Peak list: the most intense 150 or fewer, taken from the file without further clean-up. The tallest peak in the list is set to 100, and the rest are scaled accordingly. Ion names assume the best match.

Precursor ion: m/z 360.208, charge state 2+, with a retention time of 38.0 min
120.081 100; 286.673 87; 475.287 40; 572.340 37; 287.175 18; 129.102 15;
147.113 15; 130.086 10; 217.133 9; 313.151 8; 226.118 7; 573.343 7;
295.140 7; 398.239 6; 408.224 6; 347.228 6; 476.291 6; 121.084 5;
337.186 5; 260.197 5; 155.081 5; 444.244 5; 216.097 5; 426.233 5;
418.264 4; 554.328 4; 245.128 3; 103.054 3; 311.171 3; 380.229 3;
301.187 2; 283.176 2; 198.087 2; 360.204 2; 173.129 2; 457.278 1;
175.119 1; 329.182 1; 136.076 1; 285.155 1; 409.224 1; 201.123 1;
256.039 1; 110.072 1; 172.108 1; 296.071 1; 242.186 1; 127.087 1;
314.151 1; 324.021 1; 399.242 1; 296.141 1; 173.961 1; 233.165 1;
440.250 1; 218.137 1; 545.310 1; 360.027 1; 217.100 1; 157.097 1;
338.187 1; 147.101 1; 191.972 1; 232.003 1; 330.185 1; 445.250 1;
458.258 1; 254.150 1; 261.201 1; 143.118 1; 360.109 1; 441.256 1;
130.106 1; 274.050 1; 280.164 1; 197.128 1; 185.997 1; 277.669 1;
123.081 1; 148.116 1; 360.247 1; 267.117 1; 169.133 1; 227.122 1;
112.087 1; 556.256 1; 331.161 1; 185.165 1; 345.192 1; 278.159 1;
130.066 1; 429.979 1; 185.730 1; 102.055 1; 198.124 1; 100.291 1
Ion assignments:
y1 +K: 147.113
y2 +L: 260.197
y3 +S: 347.228
y4 +A: 418.264
y5 +G: 475.287
y6 +P: 572.340
y6++: 286.673
b2 +FP: 245.128
y1-H2O: 129.102
y1-NH3: 130.086
y2-H2O: 242.186
y4-NH3++: 201.123
y5-H2O: 457.278
y5-NH3: 458.258
y6-H2O: 554.328
y6-H2O++: 277.669
y6-NH3++: 278.159
a2: 217.133
internal PG-CO: 127.087
internal PG: 155.081
internal GAS-H2O: 198.087
internal GAS: 216.097
internal PGA: 226.118
internal PGAS: 313.151
internal GASL: 329.182
internal PGASL: 426.233
imm F: 120.081
imm F 13C: 121.084
y1-H2O 13C: 130.106
y1 13C: 148.116
internal GAS 13C: 217.100
a2 13C: 218.137
internal PGA 13C: 227.122
y2 13C: 261.201
y6++ 13C: 287.175
internal PGAS 13C: 314.151
internal GASL 13C: 330.185
y5 13C: 476.291
y6 13C: 573.343
Assignment: FPGASLK 0.99
Molecular formula: C34H54N8O9; Calculated monoisotopic mass: 718.4014 Da; Matched intensity: 84%; Bonds covered: 6 of 6; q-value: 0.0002; Protein's organism: Mus musculus; Precursor neutral mass: 718.401 Da; Residues the ladder does not order: none

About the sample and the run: The sample was obtained from Mus musculus. The proteins underwent trypsin digestion. The instrument in this experiment was Q Exactive; ions were fragmented by HCD.